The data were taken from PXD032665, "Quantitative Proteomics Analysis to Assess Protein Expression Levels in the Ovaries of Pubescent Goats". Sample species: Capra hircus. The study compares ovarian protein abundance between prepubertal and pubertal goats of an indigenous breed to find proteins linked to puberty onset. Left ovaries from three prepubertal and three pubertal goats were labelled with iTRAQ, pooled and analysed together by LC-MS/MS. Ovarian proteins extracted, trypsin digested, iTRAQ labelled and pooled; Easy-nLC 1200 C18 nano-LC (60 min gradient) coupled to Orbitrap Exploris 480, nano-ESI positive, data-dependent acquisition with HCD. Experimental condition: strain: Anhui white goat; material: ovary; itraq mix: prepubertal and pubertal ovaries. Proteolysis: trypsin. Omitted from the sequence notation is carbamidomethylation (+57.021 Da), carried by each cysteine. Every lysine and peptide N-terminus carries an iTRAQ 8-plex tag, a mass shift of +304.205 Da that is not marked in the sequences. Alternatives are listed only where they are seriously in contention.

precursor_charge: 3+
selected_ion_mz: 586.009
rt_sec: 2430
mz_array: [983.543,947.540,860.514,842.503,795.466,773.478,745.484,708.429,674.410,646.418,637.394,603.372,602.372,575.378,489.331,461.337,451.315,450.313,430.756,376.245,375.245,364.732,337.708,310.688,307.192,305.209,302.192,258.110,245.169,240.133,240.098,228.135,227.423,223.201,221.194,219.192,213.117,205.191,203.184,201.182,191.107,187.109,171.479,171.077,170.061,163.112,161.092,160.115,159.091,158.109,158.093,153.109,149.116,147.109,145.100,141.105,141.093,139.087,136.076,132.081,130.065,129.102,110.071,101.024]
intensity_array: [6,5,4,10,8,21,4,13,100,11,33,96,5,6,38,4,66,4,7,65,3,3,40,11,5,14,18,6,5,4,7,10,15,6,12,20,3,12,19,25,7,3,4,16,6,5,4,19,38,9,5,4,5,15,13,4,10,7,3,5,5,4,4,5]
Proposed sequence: AINAVSTSAWK
Est. probability: 0.99
Elemental formula: C65[13C]14H130N20[15N]2O22
Monoisotopic mass: 1755.0140 Da
Matched intensity: 60%
Bond coverage: 10 of 10
Residues the ladder does not order: none
What each peak is: y1 +K (451.32) | y2 +W (637.39) | y3 +A (708.43) | y4 +S (795.47) | y6 +ST (983.54) | b1 +A (376.25) | b2 +I (489.33) | b3 +N (603.37) | b4 +A (674.41) | b5 +V (773.48) | b6 +S (860.51) | y2-NH3++ (310.69) | b6-H2O (842.50) | a2 (461.34) | a3 (575.38) | a4 (646.42) | a5 (745.48) | internal-VS (187.11) | internal-IN (228.14) | immonium W (159.09) | cleaved tag (305.21)